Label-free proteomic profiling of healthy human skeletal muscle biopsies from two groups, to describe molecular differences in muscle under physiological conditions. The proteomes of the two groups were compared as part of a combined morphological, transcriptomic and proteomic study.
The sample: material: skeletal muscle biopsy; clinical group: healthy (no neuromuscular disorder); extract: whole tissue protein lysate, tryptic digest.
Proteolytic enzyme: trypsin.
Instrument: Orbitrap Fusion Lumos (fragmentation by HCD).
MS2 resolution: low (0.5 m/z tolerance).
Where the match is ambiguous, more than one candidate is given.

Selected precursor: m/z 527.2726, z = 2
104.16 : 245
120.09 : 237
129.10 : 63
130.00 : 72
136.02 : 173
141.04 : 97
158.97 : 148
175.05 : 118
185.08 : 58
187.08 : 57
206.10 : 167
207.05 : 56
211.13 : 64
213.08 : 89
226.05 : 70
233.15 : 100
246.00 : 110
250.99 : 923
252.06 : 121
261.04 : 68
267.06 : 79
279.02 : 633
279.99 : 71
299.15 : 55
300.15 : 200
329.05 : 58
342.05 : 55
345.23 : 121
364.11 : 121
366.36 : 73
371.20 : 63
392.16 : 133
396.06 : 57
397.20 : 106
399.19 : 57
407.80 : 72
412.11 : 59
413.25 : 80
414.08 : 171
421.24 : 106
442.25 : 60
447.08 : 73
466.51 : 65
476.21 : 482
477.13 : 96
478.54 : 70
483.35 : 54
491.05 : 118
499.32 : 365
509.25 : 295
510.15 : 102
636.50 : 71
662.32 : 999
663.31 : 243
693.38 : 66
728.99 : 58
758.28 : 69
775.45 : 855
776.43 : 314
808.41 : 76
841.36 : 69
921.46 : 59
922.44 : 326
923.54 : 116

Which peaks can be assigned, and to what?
[(175.05, "y1"), (246.00, "y2"), (345.23, "y3"), (476.21, "y4"), (662.32, "y5"), (775.45, "y6"), (922.44, "y7"), (279.02, "b2"), (392.16, "b3"), (808.41, "b6"), (758.28, "y6-NH3"), (261.04, "b2-H2O"), (250.99, "a2"), (364.11, "a3"), (120.09, "immonium F"), (158.97, "immonium W"), (477.13, "y4 isotope"), (663.31, "y5 isotope"), (776.43, "y6 isotope"), (923.54, "y7 isotope")]

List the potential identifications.
MFLWMVAR, secure, 99%

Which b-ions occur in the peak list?
b2, b3 and b6.

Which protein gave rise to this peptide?
Myosin-2 (MYH2, Q9UKX2), residues 438 to 445.

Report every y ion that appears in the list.
y1, y2, y3, y4, y5, y6 and y7.

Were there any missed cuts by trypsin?
None were missed.